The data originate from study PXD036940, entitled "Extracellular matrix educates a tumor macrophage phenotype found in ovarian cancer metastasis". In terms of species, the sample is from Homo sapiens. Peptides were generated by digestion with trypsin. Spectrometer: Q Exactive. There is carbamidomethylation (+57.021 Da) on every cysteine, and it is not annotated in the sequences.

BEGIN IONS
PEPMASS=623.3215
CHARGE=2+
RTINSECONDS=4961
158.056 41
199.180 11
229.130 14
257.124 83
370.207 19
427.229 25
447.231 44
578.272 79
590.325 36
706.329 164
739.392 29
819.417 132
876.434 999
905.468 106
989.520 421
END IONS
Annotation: 876.434 [y8+] | 989.520 [y9+] | 706.329 [y6+] | 819.417 [y7+] | 257.124 [b2+] | 578.272 [y5+] | 447.231 [y4+] | 158.056 [b1+] | 427.229 [b4+] | 370.207 [b3+] | 229.130 [a2+]
Possible peptides:
  [+43.0058]-NVIGLQMGTNR (high, 90%)
Modified residues: carbamylation on the N-terminus; Chemical formula: C50H88N18O17S; Monoisotopic mass: 1244.6296 Da; Explained intensity: 92%; Bonds covered: 7 of 10; Residues the ladder does not order: G8-R11